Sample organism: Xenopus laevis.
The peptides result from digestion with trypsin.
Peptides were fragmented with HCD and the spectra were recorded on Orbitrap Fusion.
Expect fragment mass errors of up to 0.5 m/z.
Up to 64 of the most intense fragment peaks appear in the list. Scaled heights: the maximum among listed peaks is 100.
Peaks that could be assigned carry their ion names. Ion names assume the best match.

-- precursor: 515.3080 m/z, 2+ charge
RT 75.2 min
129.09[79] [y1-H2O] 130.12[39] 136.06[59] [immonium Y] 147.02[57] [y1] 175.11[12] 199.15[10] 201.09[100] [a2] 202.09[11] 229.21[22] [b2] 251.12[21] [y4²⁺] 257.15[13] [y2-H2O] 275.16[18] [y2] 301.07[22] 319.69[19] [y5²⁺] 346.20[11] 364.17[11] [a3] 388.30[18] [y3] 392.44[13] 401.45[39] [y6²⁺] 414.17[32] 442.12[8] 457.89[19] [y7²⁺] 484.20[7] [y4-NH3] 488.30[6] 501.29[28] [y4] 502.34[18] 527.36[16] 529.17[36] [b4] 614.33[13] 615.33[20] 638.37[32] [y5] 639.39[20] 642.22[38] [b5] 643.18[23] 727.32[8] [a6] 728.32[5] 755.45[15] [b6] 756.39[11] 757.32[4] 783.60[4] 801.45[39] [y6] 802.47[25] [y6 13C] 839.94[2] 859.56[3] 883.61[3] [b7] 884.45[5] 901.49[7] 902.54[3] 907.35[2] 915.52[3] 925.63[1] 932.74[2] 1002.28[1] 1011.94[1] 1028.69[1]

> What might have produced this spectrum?
DLYHLIKK
Certainty: confident, 98%

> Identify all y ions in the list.
y1, y2, y3, y4, y5, y6 and y7.

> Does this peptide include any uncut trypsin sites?
1 found, after K7.